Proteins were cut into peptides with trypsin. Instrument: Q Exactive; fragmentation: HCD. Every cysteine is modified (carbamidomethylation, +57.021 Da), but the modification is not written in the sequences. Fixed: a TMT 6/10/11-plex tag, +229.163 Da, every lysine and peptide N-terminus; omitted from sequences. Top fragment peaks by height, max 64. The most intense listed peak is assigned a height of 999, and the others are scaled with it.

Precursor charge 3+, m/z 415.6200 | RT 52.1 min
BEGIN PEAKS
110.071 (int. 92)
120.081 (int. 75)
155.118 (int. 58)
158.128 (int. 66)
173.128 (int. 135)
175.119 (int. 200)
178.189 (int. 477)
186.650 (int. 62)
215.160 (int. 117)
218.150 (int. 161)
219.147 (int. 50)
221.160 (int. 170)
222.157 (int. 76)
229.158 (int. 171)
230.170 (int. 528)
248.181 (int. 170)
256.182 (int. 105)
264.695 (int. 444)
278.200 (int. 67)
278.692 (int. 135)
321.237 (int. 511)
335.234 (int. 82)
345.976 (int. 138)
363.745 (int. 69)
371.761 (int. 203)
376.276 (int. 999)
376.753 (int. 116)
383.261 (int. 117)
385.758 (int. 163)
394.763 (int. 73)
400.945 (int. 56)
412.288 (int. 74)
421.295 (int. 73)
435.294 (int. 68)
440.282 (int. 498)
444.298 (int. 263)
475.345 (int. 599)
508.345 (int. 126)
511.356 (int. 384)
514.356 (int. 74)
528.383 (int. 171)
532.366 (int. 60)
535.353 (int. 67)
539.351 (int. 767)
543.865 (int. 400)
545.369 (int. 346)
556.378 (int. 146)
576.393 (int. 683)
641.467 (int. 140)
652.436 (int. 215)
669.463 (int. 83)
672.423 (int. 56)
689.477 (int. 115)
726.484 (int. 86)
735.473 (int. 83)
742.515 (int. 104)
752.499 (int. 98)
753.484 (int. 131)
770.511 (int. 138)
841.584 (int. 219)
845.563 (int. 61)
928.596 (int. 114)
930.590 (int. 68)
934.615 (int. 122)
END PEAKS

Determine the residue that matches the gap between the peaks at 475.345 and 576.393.
The gap equals 101.048 and corresponds to threonine (T), which has a residue mass of 101.048.

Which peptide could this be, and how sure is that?
GLRITVK
Confidence: probable

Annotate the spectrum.
y1 = 376.276 | b3-NH3 = 539.351 | y3 = 576.393 | y2 = 475.345 | whole tag = 230.170 | b4-NH3 = 652.436 | a3 = 528.383 | b5++ = 385.758 | b3 = 556.378 | a4 = 641.467 | b5 = 770.511 | b3++ = 278.692 | b5-NH3 = 753.484 | b5-H2O++ = 376.753 | y4 = 689.477 | a5 = 742.515 | b5-H2O = 752.499 | b4 = 669.463 | b4++ = 335.234 | b6++ = 435.294

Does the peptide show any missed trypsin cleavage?
Yes; the enzyme missed 1, after R3.

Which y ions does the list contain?
y1, y2, y3 and y4.

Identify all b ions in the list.
b3, b4, b5 and b6.

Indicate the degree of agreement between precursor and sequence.
The error is 0.0 ppm, given a calculated m/z of 415.6200.